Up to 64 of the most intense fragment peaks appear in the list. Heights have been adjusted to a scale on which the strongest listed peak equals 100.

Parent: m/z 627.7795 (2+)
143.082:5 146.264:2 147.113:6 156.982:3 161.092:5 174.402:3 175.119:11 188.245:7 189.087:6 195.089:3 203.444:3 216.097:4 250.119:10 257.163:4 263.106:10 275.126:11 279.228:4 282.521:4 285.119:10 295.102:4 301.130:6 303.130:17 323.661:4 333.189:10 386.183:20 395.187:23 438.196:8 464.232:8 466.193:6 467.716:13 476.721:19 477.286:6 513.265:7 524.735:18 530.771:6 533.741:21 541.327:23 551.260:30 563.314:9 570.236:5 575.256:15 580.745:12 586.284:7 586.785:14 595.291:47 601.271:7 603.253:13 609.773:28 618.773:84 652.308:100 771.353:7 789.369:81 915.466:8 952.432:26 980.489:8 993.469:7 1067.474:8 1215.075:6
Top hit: STNYHTSMSAR [99%]
PTMs: none; Calculated mass: 1253.5459 Da; Intensity explained: 66%; Backbone bonds with an ion: 8 of 10; Residues the ladder does not order: S1-T2, S9-A10
Marked peaks:
  161.092 a(2)
  175.119 y(1)
  189.087 b(2)
  216.097 int. TN
  285.119 b(3)-H2O
  301.130 int. YH
  303.130 b(3)
  333.189 y(3)
  386.183 y(7)-H2O(2+)
  395.187 y(7)(2+)
  438.196 a(4)
  464.232 y(4)
  466.193 b(4)
  467.716 y(8)-H2O(2+)
  476.721 y(8)(2+)
  524.735 y(9)-H2O(2+)
  533.741 y(9)(2+)
  551.260 y(5)
  575.256 y(10)-H2O(2+)
  603.253 b(5)
  618.773 p-H2O(2+)
  652.308 y(6)
  771.353 y(7)-H2O
  789.369 y(7)
  952.432 y(8)

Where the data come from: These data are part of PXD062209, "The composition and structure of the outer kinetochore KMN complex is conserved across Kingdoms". Material from Arabidopsis thaliana was analysed. Digestion of the proteins employed trypsin. Measured on Q Exactive.